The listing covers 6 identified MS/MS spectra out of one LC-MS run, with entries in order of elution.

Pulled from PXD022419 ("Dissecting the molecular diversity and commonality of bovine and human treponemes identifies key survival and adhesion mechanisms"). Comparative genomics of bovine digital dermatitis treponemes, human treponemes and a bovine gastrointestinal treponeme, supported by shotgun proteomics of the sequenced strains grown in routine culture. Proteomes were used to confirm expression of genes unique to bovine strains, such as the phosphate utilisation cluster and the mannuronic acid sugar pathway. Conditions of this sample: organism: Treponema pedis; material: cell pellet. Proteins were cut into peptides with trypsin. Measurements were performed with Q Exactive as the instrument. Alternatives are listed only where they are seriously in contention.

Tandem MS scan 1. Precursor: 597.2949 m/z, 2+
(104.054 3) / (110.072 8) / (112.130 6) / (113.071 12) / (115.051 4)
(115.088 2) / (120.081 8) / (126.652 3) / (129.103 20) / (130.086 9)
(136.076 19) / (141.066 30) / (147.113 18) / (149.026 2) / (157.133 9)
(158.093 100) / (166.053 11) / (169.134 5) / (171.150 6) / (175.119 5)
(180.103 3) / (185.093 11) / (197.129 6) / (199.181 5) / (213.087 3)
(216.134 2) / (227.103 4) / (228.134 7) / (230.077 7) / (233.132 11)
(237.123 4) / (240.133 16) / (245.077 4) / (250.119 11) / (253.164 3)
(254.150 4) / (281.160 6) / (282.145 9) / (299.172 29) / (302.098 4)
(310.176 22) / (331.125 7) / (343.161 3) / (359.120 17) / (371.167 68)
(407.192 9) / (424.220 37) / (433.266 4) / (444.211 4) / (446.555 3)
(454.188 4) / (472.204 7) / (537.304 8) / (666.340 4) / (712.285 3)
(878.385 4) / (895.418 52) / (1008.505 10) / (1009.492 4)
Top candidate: NALGGDEINYK
Match confidence: 0.99
Alternatives: none
Chemical formula: C51H80N14O19; Error: +2.4 ppm; Protein match: Uncharacterized protein (TPE_2660, S5ZR32)
Marked peaks:
(104.054 3) = unknown / (110.072 8) = unknown / (112.130 6) = unknown / (113.071 12) = unknown / (115.051 4) = int(GG)
(115.088 2) = unknown / (120.081 8) = unknown / (126.652 3) = unknown / (129.103 20) = y1-H2O / (130.086 9) = y1-NH3
(136.076 19) = Y immonium / (141.066 30) = unknown / (147.113 18) = y1 / (149.026 2) = unknown / (157.133 9) = unknown
(158.093 100) = a2 / (166.053 11) = unknown / (169.134 5) = unknown / (171.150 6) = unknown / (175.119 5) = unknown
(180.103 3) = unknown / (185.093 11) = unknown / (197.129 6) = unknown / (199.181 5) = unknown / (213.087 3) = unknown
(216.134 2) = unknown / (227.103 4) = unknown / (228.134 7) = int(IN) / (230.077 7) = int(GGD) / (233.132 11) = unknown
(237.123 4) = unknown / (240.133 16) = unknown / (245.077 4) = int(DE) / (250.119 11) = unknown / (253.164 3) = unknown
(254.150 4) = unknown / (281.160 6) = b3-H2O / (282.145 9) = b3-NH3 / (299.172 29) = b3 / (302.098 4) = int(GDE)
(310.176 22) = y2 / (331.125 7) = unknown / (343.161 3) = int(LGGD) / (359.120 17) = int(GGDE) / (371.167 68) = unknown
(407.192 9) = y3-NH3 / (424.220 37) = y3 / (433.266 4) = unknown / (444.211 4) = unknown / (446.555 3) = unknown
(454.188 4) = unknown / (472.204 7) = int(DEIN) / (537.304 8) = y4 / (666.340 4) = y5 / (712.285 3) = unknown
(878.385 4) = y8-NH3 / (895.418 52) = y8 / (1008.505 10) = y9 / (1009.492 4) = unknown

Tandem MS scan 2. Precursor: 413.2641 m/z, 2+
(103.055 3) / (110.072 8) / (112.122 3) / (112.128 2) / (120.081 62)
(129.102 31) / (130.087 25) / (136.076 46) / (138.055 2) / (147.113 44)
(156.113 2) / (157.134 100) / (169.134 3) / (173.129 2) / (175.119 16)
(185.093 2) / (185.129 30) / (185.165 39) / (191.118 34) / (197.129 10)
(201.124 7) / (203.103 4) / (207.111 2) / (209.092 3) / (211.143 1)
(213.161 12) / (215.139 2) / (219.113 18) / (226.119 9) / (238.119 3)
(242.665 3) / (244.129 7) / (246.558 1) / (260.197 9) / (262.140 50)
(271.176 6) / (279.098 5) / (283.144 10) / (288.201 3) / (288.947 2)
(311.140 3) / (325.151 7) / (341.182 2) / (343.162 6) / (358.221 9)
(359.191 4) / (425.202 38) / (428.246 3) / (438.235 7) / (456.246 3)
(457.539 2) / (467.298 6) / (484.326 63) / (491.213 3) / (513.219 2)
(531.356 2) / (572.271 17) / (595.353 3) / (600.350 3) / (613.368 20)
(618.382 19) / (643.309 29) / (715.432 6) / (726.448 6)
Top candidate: VLEPVIR
Match confidence: 0.98
Alternatives: none
Chemical formula: C38H68N10O10; Error: +2.0 ppm; Protein match: Adenylate cyclase (TPE_2595, S5ZQY6)
Marked peaks:
(103.055 3) = unknown / (110.072 8) = unknown / (112.122 3) = unknown / (112.128 2) = unknown / (120.081 62) = unknown
(129.102 31) = unknown / (130.087 25) = unknown / (136.076 46) = unknown / (138.055 2) = unknown / (147.113 44) = unknown
(156.113 2) = unknown / (157.134 100) = unknown / (169.134 3) = unknown / (173.129 2) = unknown / (175.119 16) = y1
(185.093 2) = unknown / (185.129 30) = unknown / (185.165 39) = a2 / (191.118 34) = unknown / (197.129 10) = unknown
(201.124 7) = unknown / (203.103 4) = unknown / (207.111 2) = unknown / (209.092 3) = unknown / (211.143 1) = unknown
(213.161 12) = b2 / (215.139 2) = unknown / (219.113 18) = unknown / (226.119 9) = unknown / (238.119 3) = unknown
(242.665 3) = y4++ / (244.129 7) = unknown / (246.558 1) = unknown / (260.197 9) = unknown / (262.140 50) = unknown
(271.176 6) = y2-NH3 / (279.098 5) = unknown / (283.144 10) = unknown / (288.201 3) = y2 / (288.947 2) = unknown
(311.140 3) = unknown / (325.151 7) = unknown / (341.182 2) = unknown / (343.162 6) = unknown / (358.221 9) = unknown
(359.191 4) = unknown / (425.202 38) = unknown / (428.246 3) = unknown / (438.235 7) = unknown / (456.246 3) = unknown
(457.539 2) = unknown / (467.298 6) = y4-NH3 / (484.326 63) = y4 / (491.213 3) = unknown / (513.219 2) = unknown
(531.356 2) = unknown / (572.271 17) = unknown / (595.353 3) = y5-H2O / (600.350 3) = unknown / (613.368 20) = y5
(618.382 19) = unknown / (643.309 29) = unknown / (715.432 6) = unknown / (726.448 6) = y6

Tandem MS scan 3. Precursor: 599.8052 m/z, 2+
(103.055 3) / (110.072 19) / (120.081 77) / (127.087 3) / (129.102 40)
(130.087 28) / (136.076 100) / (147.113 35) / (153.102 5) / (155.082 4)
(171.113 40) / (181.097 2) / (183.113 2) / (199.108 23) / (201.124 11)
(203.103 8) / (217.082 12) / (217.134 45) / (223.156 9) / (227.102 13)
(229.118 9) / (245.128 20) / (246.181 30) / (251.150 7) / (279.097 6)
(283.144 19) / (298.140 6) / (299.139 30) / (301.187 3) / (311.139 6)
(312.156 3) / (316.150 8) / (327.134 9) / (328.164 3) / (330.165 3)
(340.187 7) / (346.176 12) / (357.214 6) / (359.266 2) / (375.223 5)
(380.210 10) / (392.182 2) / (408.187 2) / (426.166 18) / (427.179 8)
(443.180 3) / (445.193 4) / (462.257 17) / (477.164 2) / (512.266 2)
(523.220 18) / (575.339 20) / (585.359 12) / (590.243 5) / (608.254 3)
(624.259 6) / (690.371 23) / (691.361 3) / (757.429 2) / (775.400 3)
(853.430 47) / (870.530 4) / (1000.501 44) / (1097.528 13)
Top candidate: TPFYDISEVK
Match confidence: 0.99
Alternatives: none
Chemical formula: C56H83N11O18; Error: +3.4 ppm; Protein match: Lipoprotein (TPE_2796, S6A2D3)
Marked peaks:
(103.055 3) = unknown / (110.072 19) = unknown / (120.081 77) = F immonium / (127.087 3) = unknown / (129.102 40) = y1-H2O
(130.087 28) = y1-NH3 / (136.076 100) = Y immonium / (147.113 35) = y1 / (153.102 5) = unknown / (155.082 4) = unknown
(171.113 40) = a2 / (181.097 2) = b2-H2O / (183.113 2) = int(IS-H2O) / (199.108 23) = b2 / (201.124 11) = int(IS)
(203.103 8) = unknown / (217.082 12) = int(SE) / (217.134 45) = int(PF-CO) / (223.156 9) = unknown / (227.102 13) = unknown
(229.118 9) = int(DI) / (245.128 20) = int(PF) / (246.181 30) = y2 / (251.150 7) = unknown / (279.097 6) = int(YD)
(283.144 19) = int(FY-CO) / (298.140 6) = int(DIS-H2O) / (299.139 30) = unknown / (301.187 3) = unknown / (311.139 6) = int(FY)
(312.156 3) = int(ISE-H2O) / (316.150 8) = int(DIS) / (327.134 9) = unknown / (328.164 3) = b3-H2O / (330.165 3) = int(ISE)
(340.187 7) = unknown / (346.176 12) = b3 / (357.214 6) = y3-H2O / (359.266 2) = unknown / (375.223 5) = y3
(380.210 10) = unknown / (392.182 2) = int(YDI) / (408.187 2) = unknown / (426.166 18) = int(FYD) / (427.179 8) = unknown
(443.180 3) = unknown / (445.193 4) = int(DISE) / (462.257 17) = y4 / (477.164 2) = unknown / (512.266 2) = unknown
(523.220 18) = int(PFYD) / (575.339 20) = y5 / (585.359 12) = unknown / (590.243 5) = unknown / (608.254 3) = unknown
(624.259 6) = unknown / (690.371 23) = y6 / (691.361 3) = unknown / (757.429 2) = unknown / (775.400 3) = unknown
(853.430 47) = y7 / (870.530 4) = unknown / (1000.501 44) = y8 / (1097.528 13) = unknown

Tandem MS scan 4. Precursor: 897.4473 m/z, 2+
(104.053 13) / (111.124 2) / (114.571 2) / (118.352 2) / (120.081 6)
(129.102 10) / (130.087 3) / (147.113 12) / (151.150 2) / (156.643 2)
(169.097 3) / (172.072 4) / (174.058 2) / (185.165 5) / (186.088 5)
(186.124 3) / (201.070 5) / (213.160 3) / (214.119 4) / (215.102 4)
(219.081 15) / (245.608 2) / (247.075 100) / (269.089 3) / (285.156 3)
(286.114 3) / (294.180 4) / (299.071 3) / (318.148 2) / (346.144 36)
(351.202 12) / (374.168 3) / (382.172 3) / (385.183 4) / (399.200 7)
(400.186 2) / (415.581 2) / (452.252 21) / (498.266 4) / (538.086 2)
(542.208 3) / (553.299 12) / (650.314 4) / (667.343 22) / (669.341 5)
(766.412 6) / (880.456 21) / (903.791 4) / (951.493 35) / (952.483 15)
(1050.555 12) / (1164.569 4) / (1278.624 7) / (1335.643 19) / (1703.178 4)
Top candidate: MDVIGNNVANVNTTGFK
Match confidence: 0.99
Alternatives: none
Chemical formula: C76H124N22O26S; Error: +1.3 ppm
Marked peaks:
(104.053 13) = M immonium / (111.124 2) = unknown / (114.571 2) = unknown / (118.352 2) = unknown / (120.081 6) = F immonium
(129.102 10) = y1-H2O / (130.087 3) = y1-NH3 / (147.113 12) = y1 / (151.150 2) = unknown / (156.643 2) = unknown
(169.097 3) = unknown / (172.072 4) = int(GN) / (174.058 2) = unknown / (185.165 5) = int(VI-CO) / (186.088 5) = int(AN)
(186.124 3) = int(NV-CO) / (201.070 5) = unknown / (213.160 3) = int(VI) / (214.119 4) = int(NV) / (215.102 4) = int(DV)
(219.081 15) = a2 / (245.608 2) = unknown / (247.075 100) = b2 / (269.089 3) = unknown / (285.156 3) = int(IGN)
(286.114 3) = int(GNN) / (294.180 4) = y2 / (299.071 3) = unknown / (318.148 2) = a3 / (346.144 36) = b3
(351.202 12) = y3 / (374.168 3) = int(NTTG) / (382.172 3) = unknown / (385.183 4) = int(GNNV) / (399.200 7) = int(IGNN)
(400.186 2) = unknown / (415.581 2) = unknown / (452.252 21) = y4 / (498.266 4) = unknown / (538.086 2) = unknown
(542.208 3) = unknown / (553.299 12) = y5 / (650.314 4) = y6-NH3 / (667.343 22) = y6 / (669.341 5) = unknown
(766.412 6) = y7 / (880.456 21) = y8 / (903.791 4) = unknown / (951.493 35) = y9 / (952.483 15) = unknown
(1050.555 12) = y10 / (1164.569 4) = unknown / (1278.624 7) = unknown / (1335.643 19) = unknown / (1703.178 4) = unknown

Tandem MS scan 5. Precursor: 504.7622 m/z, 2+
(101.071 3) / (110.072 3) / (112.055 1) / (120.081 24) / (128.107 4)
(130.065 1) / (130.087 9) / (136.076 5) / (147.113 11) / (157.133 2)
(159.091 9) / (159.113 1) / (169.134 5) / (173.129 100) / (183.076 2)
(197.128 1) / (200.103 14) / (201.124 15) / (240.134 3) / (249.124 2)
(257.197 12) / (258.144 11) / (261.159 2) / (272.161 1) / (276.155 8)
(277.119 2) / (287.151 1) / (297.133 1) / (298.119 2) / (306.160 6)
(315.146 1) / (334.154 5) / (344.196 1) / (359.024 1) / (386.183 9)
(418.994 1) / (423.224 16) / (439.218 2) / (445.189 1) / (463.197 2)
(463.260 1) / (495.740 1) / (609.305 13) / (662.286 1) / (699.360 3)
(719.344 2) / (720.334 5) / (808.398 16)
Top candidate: SLAQWFEK
Match confidence: 0.99
Alternatives: none
Chemical formula: C48H69N11O13; Error: +2.2 ppm; Protein match: Aspartyl/glutamyl-tRNA(Asn/Gln) amidotransferase subunit B (gatB, S5ZWZ1)
Marked peaks:
(101.071 3) = Q immonium / (110.072 3) = unknown / (112.055 1) = unknown / (120.081 24) = F immonium / (128.107 4) = unknown
(130.065 1) = unknown / (130.087 9) = y1-NH3 / (136.076 5) = unknown / (147.113 11) = y1 / (157.133 2) = unknown
(159.091 9) = W immonium / (159.113 1) = unknown / (169.134 5) = unknown / (173.129 100) = a2 / (183.076 2) = unknown
(197.128 1) = unknown / (200.103 14) = int(AQ) / (201.124 15) = b2 / (240.134 3) = unknown / (249.124 2) = int(FE-CO)
(257.197 12) = unknown / (258.144 11) = y2-H2O / (261.159 2) = unknown / (272.161 1) = b3 / (276.155 8) = y2
(277.119 2) = int(FE) / (287.151 1) = int(QW-CO) / (297.133 1) = unknown / (298.119 2) = unknown / (306.160 6) = int(WF-CO)
(315.146 1) = int(QW) / (334.154 5) = int(WF) / (344.196 1) = unknown / (359.024 1) = unknown / (386.183 9) = int(AQW)
(418.994 1) = unknown / (423.224 16) = y3 / (439.218 2) = unknown / (445.189 1) = int(WFE-H2O) / (463.197 2) = int(WFE)
(463.260 1) = unknown / (495.740 1) = unknown / (609.305 13) = y4 / (662.286 1) = unknown / (699.360 3) = unknown
(719.344 2) = unknown / (720.334 5) = y5-NH3 / (808.398 16) = y6

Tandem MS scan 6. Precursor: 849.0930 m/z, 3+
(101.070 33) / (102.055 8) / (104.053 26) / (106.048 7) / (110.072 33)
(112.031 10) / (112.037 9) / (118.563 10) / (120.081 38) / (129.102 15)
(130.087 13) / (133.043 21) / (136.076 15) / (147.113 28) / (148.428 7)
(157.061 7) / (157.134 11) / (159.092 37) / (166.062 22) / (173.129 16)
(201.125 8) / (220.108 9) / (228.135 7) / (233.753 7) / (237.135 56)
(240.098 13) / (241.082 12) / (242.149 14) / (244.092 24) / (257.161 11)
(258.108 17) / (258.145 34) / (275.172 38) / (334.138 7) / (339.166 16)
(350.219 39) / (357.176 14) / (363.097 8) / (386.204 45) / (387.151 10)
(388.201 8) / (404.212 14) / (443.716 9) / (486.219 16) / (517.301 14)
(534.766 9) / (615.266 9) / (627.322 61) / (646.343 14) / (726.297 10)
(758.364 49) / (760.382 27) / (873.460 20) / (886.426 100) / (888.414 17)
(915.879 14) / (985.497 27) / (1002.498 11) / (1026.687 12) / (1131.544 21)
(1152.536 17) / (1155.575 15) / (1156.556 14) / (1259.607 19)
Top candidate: VHLYNMQVTSLQEELNEIEQK
Match confidence: 0.99
Alternatives: none
Chemical formula: C110H177N29O38S; Error: +1.6 ppm; Protein match: Uncharacterized protein (TPE_0577, S5ZYF6)
Marked peaks:
(101.070 33) = Q immonium / (102.055 8) = E immonium / (104.053 26) = M immonium / (106.048 7) = unknown / (110.072 33) = H immonium
(112.031 10) = unknown / (112.037 9) = unknown / (118.563 10) = unknown / (120.081 38) = unknown / (129.102 15) = y1-H2O
(130.087 13) = y1-NH3 / (133.043 21) = unknown / (136.076 15) = Y immonium / (147.113 28) = y1 / (148.428 7) = unknown
(157.061 7) = unknown / (157.134 11) = unknown / (159.092 37) = unknown / (166.062 22) = unknown / (173.129 16) = int(VT-CO)
(201.125 8) = int(VT) / (220.108 9) = unknown / (228.135 7) = int(QV) / (233.753 7) = unknown / (237.135 56) = b2
(240.098 13) = int(QE-H2O) / (241.082 12) = unknown / (242.149 14) = int(LQ) / (244.092 24) = int(NE) / (257.161 11) = y2-H2O
(258.108 17) = int(QE) / (258.145 34) = y2-NH3 / (275.172 38) = y2 / (334.138 7) = unknown / (339.166 16) = int(ELN-H2O)
(350.219 39) = b3 / (357.176 14) = int(ELN) / (363.097 8) = unknown / (386.204 45) = y3-H2O / (387.151 10) = int(QEE)
(388.201 8) = unknown / (404.212 14) = y3 / (443.716 9) = b7++ / (486.219 16) = int(EELN) / (517.301 14) = y4
(534.766 9) = b9-H2O++ / (615.266 9) = unknown / (627.322 61) = b5 / (646.343 14) = y5 / (726.297 10) = unknown
(758.364 49) = b6 / (760.382 27) = y6 / (873.460 20) = y7 / (886.426 100) = b7 / (888.414 17) = unknown
(915.879 14) = unknown / (985.497 27) = b8 / (1002.498 11) = y8 / (1026.687 12) = unknown / (1131.544 21) = y9
(1152.536 17) = unknown / (1155.575 15) = b10-H2O / (1156.556 14) = b10-NH3 / (1259.607 19) = y10